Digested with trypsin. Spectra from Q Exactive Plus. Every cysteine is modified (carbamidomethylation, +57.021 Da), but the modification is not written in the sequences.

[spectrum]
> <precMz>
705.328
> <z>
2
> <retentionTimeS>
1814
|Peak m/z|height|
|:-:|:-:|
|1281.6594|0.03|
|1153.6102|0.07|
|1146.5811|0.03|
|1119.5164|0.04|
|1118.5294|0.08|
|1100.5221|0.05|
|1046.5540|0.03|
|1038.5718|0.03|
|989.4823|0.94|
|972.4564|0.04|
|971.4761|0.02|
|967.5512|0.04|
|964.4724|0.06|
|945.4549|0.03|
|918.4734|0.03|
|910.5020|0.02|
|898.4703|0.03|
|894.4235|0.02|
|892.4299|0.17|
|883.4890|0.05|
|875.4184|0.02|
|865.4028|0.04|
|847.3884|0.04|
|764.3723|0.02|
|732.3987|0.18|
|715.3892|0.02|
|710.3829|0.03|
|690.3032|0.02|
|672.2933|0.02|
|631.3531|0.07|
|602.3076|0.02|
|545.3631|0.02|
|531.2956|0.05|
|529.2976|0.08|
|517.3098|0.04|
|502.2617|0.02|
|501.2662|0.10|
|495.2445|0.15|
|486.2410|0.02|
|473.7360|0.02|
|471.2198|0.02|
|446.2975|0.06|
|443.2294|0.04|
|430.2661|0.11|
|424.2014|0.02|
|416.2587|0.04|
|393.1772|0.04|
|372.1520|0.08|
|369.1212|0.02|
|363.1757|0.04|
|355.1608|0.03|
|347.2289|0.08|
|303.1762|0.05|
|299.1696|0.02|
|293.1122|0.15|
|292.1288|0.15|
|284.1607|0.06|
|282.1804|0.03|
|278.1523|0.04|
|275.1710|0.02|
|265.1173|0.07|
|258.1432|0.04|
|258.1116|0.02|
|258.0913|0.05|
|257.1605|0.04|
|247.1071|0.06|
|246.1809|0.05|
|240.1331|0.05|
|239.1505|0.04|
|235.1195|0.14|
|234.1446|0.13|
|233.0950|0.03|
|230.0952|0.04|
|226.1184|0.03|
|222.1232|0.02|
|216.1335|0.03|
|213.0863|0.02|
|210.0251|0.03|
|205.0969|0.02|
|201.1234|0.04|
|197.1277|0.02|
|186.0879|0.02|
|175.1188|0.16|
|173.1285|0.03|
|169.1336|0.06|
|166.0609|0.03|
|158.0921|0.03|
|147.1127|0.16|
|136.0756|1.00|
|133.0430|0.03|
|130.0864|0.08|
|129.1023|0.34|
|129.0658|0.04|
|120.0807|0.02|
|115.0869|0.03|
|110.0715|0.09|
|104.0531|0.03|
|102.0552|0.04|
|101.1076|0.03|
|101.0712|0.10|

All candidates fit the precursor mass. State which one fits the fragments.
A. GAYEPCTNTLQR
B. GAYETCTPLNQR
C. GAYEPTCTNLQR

GAYEPCTNTLQR, option A. The number of matched b and y ions is 12 for A, 7 for B and 10 for C.

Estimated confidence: 99%
Labelled peaks: y1 (175.1188), y2 (303.1762), y3 (416.2587), y4 (517.3098), y5 (631.3531), y6 (732.3987), y7 (892.4299), y8 (989.4823), y8++ (495.2445), y9 (1118.5294), b2 (129.0658), b3 (292.1288), y1-NH3 (158.0921), y8-H2O (971.4761), y8-NH3 (972.4564), y8-H2O++ (486.2410), y9-H2O (1100.5221), a2 (101.0712), int. PC-CO (230.0952), int. PC (258.0913), int. YE-CO (265.1173), int. YE (293.1122), E immonium (102.0552), C(cam) immonium (133.0430), Y immonium (136.0756)
Further peaks fit a co-eluting peptide: KQDAGTYTVVTVK (2+), giving y1 (147.1127), y2 (246.1809), b2 (257.1605), y3 (347.2289), y4 (446.2975), y5 (545.3631), b8 (865.4028), b9 (964.4724), y9 (967.5512), y11 (1153.6102), y12 (1281.6594)